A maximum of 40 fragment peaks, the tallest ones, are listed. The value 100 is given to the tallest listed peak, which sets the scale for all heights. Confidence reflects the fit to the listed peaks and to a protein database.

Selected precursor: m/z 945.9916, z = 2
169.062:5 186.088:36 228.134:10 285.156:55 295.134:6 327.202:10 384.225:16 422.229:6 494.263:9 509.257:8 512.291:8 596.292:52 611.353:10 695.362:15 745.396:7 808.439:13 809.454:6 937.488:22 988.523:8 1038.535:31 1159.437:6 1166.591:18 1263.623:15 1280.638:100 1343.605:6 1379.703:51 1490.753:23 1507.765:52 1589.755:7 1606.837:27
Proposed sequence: GQVVQVNQTELVSSSSTK
Posterior probability: 99%
PTMs: none; Formula: C78H135N23O31; Monoisotopic mass: 1889.9694 Da; Mass error: -0.4 ppm; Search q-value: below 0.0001; Taxon: Ferrimicrobium acidiphilum; Residues the ladder does not order: G1-Q2, S15-K18
Fragment matches:
| m/z | ion |
|---|---|
| 169.062 | b_2-17 |
| 186.088 | b_2 |
| 228.134 | int QV |
| 285.156 | b_3 |
| 327.202 | int QVV |
| 384.225 | b_4 |
| 422.229 | y_4 |
| 509.257 | y_5 |
| 512.291 | b_5 |
| 596.292 | y_6 |
| 611.353 | b_6 |
| 695.362 | y_7 |
| 808.439 | y_8 |
| 937.488 | y_9 |
| 1038.535 | y_10 |
| 1166.591 | y_11 |
| 1263.623 | y_12-17 |
| 1280.638 | y_12 |
| 1379.703 | y_13 |
| 1490.753 | y_14-17 |
| 1507.765 | y_14 |
| 1606.837 | y_15 |

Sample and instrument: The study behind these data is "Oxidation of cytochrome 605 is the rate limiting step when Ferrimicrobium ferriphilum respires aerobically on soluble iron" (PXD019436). Taxon: Ferrimicrobium acidiphilum DSM 19497. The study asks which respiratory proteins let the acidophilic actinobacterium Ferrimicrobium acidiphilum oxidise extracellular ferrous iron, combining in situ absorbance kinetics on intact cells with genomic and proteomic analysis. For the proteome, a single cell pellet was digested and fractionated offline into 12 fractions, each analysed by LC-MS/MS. Peptides were produced with trypsin as the protease. MS2 spectra: HCD, acquired on Orbitrap Fusion.